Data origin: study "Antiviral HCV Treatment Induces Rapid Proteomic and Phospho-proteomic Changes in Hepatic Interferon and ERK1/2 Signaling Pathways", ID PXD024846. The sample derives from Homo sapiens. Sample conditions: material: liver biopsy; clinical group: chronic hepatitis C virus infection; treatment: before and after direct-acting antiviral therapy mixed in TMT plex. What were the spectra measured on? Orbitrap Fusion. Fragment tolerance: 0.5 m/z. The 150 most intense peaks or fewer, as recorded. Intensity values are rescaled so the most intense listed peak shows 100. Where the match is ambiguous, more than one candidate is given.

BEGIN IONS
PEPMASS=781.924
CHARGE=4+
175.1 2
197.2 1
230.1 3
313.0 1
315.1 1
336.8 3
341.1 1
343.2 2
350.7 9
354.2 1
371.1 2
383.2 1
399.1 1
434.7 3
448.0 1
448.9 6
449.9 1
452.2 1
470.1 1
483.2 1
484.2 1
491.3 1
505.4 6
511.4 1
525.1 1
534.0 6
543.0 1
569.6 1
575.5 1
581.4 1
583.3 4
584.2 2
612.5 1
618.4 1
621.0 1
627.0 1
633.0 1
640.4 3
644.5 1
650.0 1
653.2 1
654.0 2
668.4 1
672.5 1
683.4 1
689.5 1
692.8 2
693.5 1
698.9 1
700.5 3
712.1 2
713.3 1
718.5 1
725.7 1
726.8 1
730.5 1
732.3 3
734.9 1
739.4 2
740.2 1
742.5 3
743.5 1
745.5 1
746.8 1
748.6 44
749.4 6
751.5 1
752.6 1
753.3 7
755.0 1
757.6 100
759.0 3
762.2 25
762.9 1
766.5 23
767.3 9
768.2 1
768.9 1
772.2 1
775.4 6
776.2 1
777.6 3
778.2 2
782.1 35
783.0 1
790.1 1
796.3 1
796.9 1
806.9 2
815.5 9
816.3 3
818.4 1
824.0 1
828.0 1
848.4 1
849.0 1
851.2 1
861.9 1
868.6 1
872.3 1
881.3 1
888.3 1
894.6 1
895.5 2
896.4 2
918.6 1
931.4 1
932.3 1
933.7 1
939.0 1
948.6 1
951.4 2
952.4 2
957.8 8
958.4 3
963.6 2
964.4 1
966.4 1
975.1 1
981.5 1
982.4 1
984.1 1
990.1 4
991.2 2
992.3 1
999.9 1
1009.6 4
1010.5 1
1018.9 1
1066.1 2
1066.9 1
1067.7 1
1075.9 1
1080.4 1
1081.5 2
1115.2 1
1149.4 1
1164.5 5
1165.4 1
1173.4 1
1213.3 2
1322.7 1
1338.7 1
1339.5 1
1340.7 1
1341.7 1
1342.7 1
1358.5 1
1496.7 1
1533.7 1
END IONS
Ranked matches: {"[+229.1629]-LK[+229.1629]PVIGVNTDPERS[+79.9663]EGHLC[+57.0215]LPVR": "65%", "[+229.1629]-LK[+229.1629]PVIGVNT[+79.9663]DPERSEGHLC[+57.0215]LPVR": "35%"}
The fragments leave the site open.
Source protein: NAD kinase 2, mitochondrial (NADK2, Q4G0N4) | Measured neutral mass: 3123.667 Da
Fragment matches for the first candidate: {"175.1": "y1", "343.2": "b1", "350.7": "b2(2+)", "371.1": "y3", "448.9": "b4(2+)", "505.4": "b5(2+)", "534.0": "b6(2+)", "640.4": "b8(2+)", "700.5": "b2", "748.6": "b10(2+)", "757.6": "prec-H3PO4(4+)", "766.5": "y13-H3PO4(2+)", "777.6": "prec-H2O(4+)", "815.5": "y13(2+)"}